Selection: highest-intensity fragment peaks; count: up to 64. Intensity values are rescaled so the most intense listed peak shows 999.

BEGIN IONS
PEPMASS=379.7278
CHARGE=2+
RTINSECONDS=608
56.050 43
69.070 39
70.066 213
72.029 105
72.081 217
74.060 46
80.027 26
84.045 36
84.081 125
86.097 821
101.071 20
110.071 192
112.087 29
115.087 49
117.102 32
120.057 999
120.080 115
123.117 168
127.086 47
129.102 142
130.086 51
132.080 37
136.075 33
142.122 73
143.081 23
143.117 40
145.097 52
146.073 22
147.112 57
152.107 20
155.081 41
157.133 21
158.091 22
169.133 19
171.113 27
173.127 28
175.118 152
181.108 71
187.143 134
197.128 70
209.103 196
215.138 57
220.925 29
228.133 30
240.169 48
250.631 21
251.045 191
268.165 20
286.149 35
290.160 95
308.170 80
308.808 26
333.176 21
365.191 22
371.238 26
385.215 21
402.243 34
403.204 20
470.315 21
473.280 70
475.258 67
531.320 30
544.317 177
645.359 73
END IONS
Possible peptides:
1. ITAAVQR (0.99)
Chemical formula: C32H59N11O10
Calculated mass: 757.4446 Da
Precursor mass error: -4.7 ppm
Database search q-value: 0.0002
Protein match: HD-GYP domain-containing protein (NITMOv2_1853, A0A0K2GBE7)
Position in protein: 461-467
Taxon: Nitrospira moscoviensis
Fragment annotation:
  175.118 y1
  402.243 y3
  473.280 y4
  544.317 y5
  645.359 y6
  215.138 b2
  158.091 y1-NH3
  286.149 y2-NH3
  385.215 y3-NH3
  197.128 b2-H2O
  268.165 b3-H2O
  187.143 a2
  72.081 imm V
  74.060 imm T
  84.045 imm Q-NH3
  86.097 imm L/I
  101.071 imm Q
  112.087 imm R-NH3

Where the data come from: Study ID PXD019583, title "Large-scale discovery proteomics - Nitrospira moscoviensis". This sample is of Nitrospira moscoviensis origin. Experimental condition: run type: fraction series; strain: M-1; genome: NZ_CP011801.1; material: cells; medium: NOB mineral salts medium with nitrite; setting: membrane bioreactor, steady state; extract: soluble protein fraction, high pH reversed-phase fractionated; fraction: high pH fraction 2. The enzyme used for digestion was trypsin. The peptides were measured on Q Exactive.